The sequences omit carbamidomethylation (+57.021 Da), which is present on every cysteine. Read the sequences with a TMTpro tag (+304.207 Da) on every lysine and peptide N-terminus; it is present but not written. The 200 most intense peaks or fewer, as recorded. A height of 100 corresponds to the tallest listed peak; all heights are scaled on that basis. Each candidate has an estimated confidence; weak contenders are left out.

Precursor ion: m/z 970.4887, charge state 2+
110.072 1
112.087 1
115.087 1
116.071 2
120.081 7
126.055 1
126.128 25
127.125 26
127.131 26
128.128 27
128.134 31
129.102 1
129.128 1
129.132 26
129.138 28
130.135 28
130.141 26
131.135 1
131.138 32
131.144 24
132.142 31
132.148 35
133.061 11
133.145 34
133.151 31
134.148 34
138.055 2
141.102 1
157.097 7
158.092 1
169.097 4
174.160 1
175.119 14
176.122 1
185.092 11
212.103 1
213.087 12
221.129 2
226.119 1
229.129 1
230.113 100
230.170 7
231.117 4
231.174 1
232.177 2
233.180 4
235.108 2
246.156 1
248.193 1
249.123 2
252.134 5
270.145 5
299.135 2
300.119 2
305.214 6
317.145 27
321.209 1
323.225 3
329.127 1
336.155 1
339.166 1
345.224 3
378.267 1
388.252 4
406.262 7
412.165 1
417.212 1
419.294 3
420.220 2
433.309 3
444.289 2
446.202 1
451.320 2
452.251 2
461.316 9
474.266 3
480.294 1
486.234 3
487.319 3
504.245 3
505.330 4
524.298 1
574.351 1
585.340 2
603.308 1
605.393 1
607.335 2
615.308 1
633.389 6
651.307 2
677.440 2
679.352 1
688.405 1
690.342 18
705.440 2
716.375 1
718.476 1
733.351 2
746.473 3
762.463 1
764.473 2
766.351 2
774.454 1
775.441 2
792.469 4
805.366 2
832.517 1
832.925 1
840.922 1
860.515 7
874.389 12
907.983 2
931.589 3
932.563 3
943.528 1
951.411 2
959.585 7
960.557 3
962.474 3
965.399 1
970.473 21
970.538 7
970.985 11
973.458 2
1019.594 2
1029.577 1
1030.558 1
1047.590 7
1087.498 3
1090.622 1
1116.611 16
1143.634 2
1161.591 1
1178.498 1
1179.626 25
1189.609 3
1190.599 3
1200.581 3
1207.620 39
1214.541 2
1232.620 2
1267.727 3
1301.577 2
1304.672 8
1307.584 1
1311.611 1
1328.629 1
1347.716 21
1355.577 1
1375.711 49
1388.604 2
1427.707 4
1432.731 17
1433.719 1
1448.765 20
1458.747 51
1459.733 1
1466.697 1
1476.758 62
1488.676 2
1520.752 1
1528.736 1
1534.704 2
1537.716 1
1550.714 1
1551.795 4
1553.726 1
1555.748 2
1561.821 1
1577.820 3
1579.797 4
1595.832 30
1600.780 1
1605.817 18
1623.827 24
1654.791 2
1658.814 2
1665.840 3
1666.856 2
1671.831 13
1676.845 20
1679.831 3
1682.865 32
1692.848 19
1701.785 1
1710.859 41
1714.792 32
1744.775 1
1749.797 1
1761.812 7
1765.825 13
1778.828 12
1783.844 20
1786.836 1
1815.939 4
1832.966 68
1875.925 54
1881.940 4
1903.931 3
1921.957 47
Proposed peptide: RPFSPASCPATFSPN, probability 99%
Formula: C80[13C]7H131N21[15N]2O25S | Mass error: +2.4 ppm | Explained intensity: 65% | Backbone bonds with an ion: 11 of 14 | Protein's organism: Python bivittatus | Observed mass: 1938.963 Da | Termini: one end was not made by the enzyme | Stretches of unproven order: P2-F3, P5-A6, P14-N15
Annotated peaks:
230.113: y2
317.145: y3
733.351: y7
461.316: b1
705.440: b3
792.469: b4
960.557: b6
1047.590: b7
524.298: b7^2+
1207.620: b8
1304.672: b9
1375.711: b10
1476.758: b11
1623.827: b12
1710.859: b13
212.103: y2-H2O
213.087: y2-NH3
299.135: y3-H2O
300.119: y3-NH3
446.202: y4-H2O
688.405: b3-NH3
774.454: b4-H2O
775.441: b4-NH3
943.528: b6-NH3
1029.577: b7-H2O
1030.558: b7-NH3
1189.609: b8-H2O
1190.599: b8-NH3
679.352: b10-H2O^2+
1458.747: b11-H2O
1459.733: b11-NH3
1605.817: b12-H2O
1692.848: b13-H2O
677.440: a3
764.473: a4
932.563: a6
1019.594: a7
1179.626: a8
1347.716: a10
1448.765: a11
1595.832: a12
1682.865: a13
141.102: int. PA-CO
157.097: int. SP-CO
169.097: int. PA
185.092: int. SP
221.129: int. TF-CO
235.108: int. FS
249.123: int. TF
252.134: int. PAT-H2O
270.145: int. PAT
329.127: int. CPA
336.155: int. TFS
417.212: int. PATF
504.245: int. PATFS
112.087: imm. R-NH3
120.081: imm. F
305.214: whole tag
126.128: reporter ion
127.125: reporter ion
127.131: reporter ion
128.128: reporter ion
128.134: reporter ion
129.128: reporter ion
129.132: reporter ion
129.138: reporter ion
130.135: reporter ion
130.141: reporter ion
131.135: reporter ion
131.138: reporter ion
131.144: reporter ion
132.142: reporter ion
132.148: reporter ion
133.145: reporter ion
133.151: reporter ion
134.148: reporter ion
231.117: y2 13C

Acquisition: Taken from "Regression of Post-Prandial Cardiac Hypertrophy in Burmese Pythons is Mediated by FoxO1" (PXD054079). This one is from Python bivittatus. The sample: material: heart ventricle tissue; mixed: pooled feeding timepoints (TMT multiplex). The proteins were cleaved with trypsin. Instrument for these spectra: Q Exactive HF-X. Note that fragments of known charge are reported as if singly charged.